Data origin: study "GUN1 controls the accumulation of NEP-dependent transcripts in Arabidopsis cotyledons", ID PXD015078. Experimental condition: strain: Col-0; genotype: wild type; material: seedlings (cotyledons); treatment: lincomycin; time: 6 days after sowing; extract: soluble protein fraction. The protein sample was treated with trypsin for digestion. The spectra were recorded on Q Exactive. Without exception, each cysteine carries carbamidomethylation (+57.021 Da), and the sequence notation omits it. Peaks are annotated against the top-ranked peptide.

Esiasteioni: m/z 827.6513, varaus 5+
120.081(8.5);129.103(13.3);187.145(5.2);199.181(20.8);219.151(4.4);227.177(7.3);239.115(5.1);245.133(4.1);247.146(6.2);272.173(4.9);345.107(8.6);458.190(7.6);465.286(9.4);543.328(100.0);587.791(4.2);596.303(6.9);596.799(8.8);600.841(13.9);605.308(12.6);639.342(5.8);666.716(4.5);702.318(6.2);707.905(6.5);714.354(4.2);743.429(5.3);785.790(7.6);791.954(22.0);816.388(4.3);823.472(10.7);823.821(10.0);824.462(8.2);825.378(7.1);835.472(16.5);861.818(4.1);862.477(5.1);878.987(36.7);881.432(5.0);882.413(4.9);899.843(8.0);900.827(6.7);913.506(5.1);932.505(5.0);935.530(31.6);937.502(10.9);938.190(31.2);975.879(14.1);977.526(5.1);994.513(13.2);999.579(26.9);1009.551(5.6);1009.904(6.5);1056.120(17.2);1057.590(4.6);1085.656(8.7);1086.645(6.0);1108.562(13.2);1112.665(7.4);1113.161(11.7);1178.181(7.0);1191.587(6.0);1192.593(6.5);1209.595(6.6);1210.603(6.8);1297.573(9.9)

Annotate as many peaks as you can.
- imm. F, 120.081
- a2, 199.181
- b2, 227.177
- int. TH, 239.115
- int. IM, 245.133
- y2, 272.173
- int. DND, 345.107
- int. LDND, 458.190
- b4, 465.286
- y10++, 543.328
- b11-H2O++, 596.303
- b11-NH3++, 596.799
- y11++, 600.841
- b11++, 605.308
- y19+++, 666.716
- y13++, 707.905
- y14++, 743.429
- y22+++, 785.790
- y15++, 791.954
- b15-NH3++, 825.378
- y16++, 835.472
- y24+++, 861.818
- y17++, 878.987
- b16-H2O++, 881.432
- y25+++, 899.843
- y18++, 935.530
- b8, 937.502
- y26+++, 938.190
- y27+++, 975.879
- b9, 994.513
- y19++, 999.579
- y28+++, 1009.551
- y20++, 1056.120
- y10, 1085.656
- b10, 1108.562
- y21++, 1112.665
- y21++ 13C, 1113.161
- y22++, 1178.181
- b11-H2O, 1191.587
- b11-NH3, 1192.593
- b11, 1209.595
- b11 13C, 1210.603

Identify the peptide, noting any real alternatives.
IITHPNFNGNTLDNDIMLIKLSSPATLN[+0.9840]SRVATVSLPR (98%)

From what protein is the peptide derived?
Trypsin (P00761, Sus scrofa), residues 78 to 115.

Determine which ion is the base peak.
mz=543.328; ion=y10++; description=the last 10 residues (SRVATVSLPR), charge 2+

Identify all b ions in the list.
b2, b4, b8, b9, b10 and b11.